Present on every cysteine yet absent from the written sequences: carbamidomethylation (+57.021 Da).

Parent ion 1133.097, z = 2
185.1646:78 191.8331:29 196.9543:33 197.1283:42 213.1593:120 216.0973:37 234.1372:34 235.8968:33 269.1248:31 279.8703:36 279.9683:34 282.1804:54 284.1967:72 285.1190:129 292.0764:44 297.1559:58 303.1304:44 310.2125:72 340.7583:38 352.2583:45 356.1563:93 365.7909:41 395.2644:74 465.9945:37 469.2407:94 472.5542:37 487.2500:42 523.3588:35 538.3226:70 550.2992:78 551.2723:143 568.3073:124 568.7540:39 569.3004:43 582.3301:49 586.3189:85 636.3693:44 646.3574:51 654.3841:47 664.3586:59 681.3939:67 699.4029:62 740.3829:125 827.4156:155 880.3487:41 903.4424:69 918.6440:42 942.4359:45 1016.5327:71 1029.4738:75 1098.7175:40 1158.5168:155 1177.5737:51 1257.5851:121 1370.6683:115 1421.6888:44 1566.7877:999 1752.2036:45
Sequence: VLATNSIPVLVESDYICMLK [almost certain, 99%]
Cleavages seen: 11 of 19; From protein: Putative resistance protein (CTHT_0025910, G0S691); Protein positions: 822-841; Organism: Chaetomium thermophilum; Order not shown by the fragments: V1-L2, T4-S6, P8-V9, Y15-I16, C17-K20
Interpreted peaks:
1566.7877  y_13
827.4156  y_6
1158.5168  y_9
551.2723  y_4
285.1190  TNS-H2O internal
568.3073  b_6-H2O
1257.5851  y_10
213.1593  b_2
1370.6683  y_11
586.3189  b_6
185.1646  a_2
1029.4738  y_8
310.2125  IPV internal
284.1967  b_3
538.3226  PVLVE internal
681.3939  b_7-H2O
699.4029  b_7
942.4359  y_7
292.0764  CM internal
303.1304  TNS internal
197.1283  PV internal
216.0973  TN internal

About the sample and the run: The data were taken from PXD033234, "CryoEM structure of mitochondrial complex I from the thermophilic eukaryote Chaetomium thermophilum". The sample was taken from Thermochaetoides thermophila. Sample details: material: purified mitochondrial complex I. Enzyme used for proteolysis: trypsin. Mass spectrometer Orbitrap Fusion Lumos, fragmentation HCD.